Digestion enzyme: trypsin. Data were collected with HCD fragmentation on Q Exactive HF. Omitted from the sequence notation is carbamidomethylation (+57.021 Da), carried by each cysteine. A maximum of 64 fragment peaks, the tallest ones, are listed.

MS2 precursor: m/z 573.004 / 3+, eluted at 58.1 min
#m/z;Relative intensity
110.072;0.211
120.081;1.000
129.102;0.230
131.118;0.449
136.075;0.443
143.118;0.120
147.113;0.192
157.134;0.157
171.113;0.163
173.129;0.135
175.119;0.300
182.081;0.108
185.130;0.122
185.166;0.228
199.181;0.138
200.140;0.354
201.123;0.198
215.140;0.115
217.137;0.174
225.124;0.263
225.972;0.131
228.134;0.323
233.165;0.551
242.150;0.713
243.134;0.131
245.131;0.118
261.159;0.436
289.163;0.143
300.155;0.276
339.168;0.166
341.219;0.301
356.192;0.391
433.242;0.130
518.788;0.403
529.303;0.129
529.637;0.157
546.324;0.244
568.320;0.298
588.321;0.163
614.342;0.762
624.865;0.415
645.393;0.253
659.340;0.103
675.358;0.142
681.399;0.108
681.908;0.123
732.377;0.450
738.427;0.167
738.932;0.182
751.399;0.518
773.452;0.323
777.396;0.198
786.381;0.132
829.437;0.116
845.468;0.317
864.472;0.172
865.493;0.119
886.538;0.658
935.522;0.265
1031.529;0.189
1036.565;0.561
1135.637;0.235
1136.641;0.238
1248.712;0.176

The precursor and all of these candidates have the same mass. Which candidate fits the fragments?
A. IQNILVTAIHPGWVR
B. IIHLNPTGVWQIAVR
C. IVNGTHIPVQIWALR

Answer: A

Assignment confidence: almost certain
Matched peaks: 110.07 (immonium H), 175.12 (y1), 225.12 (b2-17), 242.15 (b2), 339.17 (b3-17), 341.22 (internal NIL), 356.19 (b3), 518.79 (y9^2+), 568.32 (y10^2+), 614.34 (y5), 624.87 (y11^2+), 681.40 (y12^2+), 738.43 (y13^2+), 738.93 (y13^2+ iso1), 751.40 (y6), 935.52 (y8), 1036.57 (y9), 1135.64 (y10), 1136.64 (y10 iso1), 1248.71 (y11)
Another precursor seems to contribute: FLLQVLTANK (2+), giving 147.11 (y1), 261.16 (b2), 433.24 (y4), 546.32 (y5), 645.39 (y6), 773.45 (y7), 886.54 (b8)